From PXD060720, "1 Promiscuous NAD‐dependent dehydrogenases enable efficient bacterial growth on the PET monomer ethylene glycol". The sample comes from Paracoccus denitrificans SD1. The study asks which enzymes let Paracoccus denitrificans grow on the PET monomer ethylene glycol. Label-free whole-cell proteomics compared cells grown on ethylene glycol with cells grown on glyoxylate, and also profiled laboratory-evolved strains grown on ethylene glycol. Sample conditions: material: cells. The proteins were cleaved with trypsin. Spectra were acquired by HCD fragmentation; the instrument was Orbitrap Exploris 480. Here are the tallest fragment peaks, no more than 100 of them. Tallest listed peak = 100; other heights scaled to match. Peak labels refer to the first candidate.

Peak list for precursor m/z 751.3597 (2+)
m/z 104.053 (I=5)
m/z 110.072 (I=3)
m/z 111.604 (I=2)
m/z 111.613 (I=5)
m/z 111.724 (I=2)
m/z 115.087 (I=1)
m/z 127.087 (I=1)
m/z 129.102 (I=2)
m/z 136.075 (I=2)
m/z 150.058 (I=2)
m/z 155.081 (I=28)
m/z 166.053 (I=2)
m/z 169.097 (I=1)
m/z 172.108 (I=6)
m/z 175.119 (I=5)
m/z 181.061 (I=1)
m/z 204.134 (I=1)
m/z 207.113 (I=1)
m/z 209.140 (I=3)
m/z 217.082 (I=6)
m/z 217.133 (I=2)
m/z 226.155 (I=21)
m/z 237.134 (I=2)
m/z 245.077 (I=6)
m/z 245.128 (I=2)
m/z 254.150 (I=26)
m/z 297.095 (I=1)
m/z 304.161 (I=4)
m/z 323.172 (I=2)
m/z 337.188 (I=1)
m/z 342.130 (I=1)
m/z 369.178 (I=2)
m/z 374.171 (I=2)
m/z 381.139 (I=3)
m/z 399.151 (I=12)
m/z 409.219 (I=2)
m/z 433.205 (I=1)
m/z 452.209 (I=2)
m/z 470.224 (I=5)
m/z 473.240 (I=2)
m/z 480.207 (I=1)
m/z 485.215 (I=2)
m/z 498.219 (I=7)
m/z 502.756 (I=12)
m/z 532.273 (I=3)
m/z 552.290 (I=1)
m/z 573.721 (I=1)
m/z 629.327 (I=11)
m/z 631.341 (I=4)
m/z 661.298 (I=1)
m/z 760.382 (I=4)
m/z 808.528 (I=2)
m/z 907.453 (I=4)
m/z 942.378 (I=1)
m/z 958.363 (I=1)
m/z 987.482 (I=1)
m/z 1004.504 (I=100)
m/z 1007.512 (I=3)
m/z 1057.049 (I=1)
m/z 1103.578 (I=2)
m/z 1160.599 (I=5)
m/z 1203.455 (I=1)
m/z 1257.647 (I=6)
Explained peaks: y1 +R (175.12); y2 +E (304.16); y3 +E (433.21); y4 +V (532.27); y5 +V (631.34); y6 +E (760.38); y7 +F (907.45); y8 +P (1004.50); y8^2 (502.76); y9 +V (1103.58); y9^2 (552.29); y10 +G (1160.60); y11 +P (1257.65); y11^2 (629.33); b2 +DE (245.08); b3 +P (342.13); b4 +G (399.15); b5 +V (498.22); y8-NH3 (987.48); b4-H2O (381.14); b5-H2O (480.21); a2 (217.08); a5 (470.22); internal PG-CO (127.09); internal PG (155.08); internal PF-CO (217.13); internal PF (245.13); internal PGV (254.15); internal PFE (374.17); internal VPFE (473.24)
Interpretation: DEPGVPFEVVEER - 0.99
PTMs: none | Elemental formula: C66H100N16O24 | Calculated monoisotopic mass: 1500.7096 Da | Precursor error: -3.2 ppm | Matched intensity: 76% | Cleavages seen: 11 of 12 | Source protein: Transcriptional regulator, AsnC family (Pden_2209, A1B457) | Position in protein: 149-161 | Species: Paracoccus denitrificans | Measured neutral mass: 1500.705 Da | Order taken from the database: D1-E2